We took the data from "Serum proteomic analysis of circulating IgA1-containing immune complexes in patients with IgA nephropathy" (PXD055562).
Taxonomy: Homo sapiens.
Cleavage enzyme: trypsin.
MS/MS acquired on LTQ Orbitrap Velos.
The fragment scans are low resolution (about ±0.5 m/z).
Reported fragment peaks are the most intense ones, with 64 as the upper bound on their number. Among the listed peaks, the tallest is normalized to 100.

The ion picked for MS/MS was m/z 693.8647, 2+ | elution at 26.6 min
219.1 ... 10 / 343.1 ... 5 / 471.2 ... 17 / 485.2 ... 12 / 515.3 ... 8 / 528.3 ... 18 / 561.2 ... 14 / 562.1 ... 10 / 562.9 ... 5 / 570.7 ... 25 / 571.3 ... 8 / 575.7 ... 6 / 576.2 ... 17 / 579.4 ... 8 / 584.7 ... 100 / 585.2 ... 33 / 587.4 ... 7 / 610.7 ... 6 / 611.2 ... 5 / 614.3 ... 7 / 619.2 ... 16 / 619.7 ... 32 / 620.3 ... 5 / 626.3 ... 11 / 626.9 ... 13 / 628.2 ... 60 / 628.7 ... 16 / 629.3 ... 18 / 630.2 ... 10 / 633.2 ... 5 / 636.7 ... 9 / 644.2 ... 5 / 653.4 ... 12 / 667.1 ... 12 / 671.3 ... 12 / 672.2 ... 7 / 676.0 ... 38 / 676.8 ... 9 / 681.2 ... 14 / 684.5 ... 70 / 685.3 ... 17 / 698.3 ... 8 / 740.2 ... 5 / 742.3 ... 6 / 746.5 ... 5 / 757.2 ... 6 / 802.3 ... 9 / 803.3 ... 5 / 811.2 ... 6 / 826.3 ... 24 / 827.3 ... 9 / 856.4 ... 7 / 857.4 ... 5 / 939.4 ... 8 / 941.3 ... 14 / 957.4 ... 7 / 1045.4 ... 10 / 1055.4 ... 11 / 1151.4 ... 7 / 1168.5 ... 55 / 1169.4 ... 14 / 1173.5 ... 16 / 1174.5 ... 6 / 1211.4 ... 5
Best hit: NVKENIQDNISL
Est. probability: 0.99
Theoretical neutral mass: 1385.7151 Da
Mass error: -0.2 ppm
Matched intensity: 58%
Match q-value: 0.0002
Organism: Homo sapiens
Observed mass: 1385.715 Da
Stretches of unproven order: none
Peak annotations: y2 at 219.1; y5 at 561.2; y7 at 802.3; y9 at 1045.4; y10 at 1173.5; y10^2+ at 587.4; y11^2+ at 636.7; b4 at 471.2; b5 at 585.2; b6 at 698.3; b7 at 826.3; b8 at 941.3; b9 at 1055.4; b9^2+ at 528.3; b10 at 1168.5; b10^2+ at 584.7; b11^2+ at 628.2; y6-H2O at 671.3; b6-NH3 at 681.2; b10-NH3 at 1151.4; parent-H2O^2+ at 684.5; y7 13C at 803.3; b7 13C at 827.3; b10 13C at 1169.4; y10 13C at 1174.5